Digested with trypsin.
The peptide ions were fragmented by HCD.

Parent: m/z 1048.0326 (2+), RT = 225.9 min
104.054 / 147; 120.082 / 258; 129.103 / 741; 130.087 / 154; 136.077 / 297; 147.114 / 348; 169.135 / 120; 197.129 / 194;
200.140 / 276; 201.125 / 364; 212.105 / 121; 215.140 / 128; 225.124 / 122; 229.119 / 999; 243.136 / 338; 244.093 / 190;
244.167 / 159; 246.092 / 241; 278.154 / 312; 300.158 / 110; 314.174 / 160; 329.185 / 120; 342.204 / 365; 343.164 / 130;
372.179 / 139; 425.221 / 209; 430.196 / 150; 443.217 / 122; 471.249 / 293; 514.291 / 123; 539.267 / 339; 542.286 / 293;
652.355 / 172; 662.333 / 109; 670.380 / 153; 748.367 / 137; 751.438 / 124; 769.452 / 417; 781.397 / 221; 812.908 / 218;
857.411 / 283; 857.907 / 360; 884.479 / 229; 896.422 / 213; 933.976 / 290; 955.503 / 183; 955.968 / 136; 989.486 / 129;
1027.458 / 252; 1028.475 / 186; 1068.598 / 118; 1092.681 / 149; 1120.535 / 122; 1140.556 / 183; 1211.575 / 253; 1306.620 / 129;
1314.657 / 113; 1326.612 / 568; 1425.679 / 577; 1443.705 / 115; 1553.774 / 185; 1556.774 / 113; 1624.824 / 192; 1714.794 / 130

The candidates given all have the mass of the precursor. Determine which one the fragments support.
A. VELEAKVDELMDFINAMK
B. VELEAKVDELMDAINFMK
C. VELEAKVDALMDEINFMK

Option C, VELEAKVDALMDEINFMK.

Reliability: 0.99
Fragment annotation: 104.054 (immonium M), 120.082 (immonium F), 129.103 (y1-H2O), 130.087 (y1-NH3), 147.114 (y1), 200.140 (internal AK), 201.125 (a2), 215.140 (internal EL-CO), 225.124 (internal EL-H2O), 229.119 (b2), 243.136 (internal EL), 278.154 (y2), 300.158 (internal DAL), 314.174 (internal LEA), 329.185 (internal EAK), 342.204 (b3), 372.179 (internal ELE), 425.221 (y3), 443.217 (internal ELEA), 471.249 (b4), 514.291 (a5), 539.267 (y4), 542.286 (b5), 652.355 (y5), 670.380 (b6), 751.438 (b7-H2O), 769.452 (b7), 781.397 (y6), 812.908 (y14 2+), 884.479 (b8), 896.422 (y7), 933.976 (y16 2+), 955.503 (b9), 989.486 (y17-H2O 2+), 1027.458 (y8), 1068.598 (b10), 1140.556 (y9), 1211.575 (y10), 1314.657 (b12), 1326.612 (y11), 1425.679 (y12), 1443.705 (b13), 1553.774 (y13), 1556.774 (b14), 1624.824 (y14)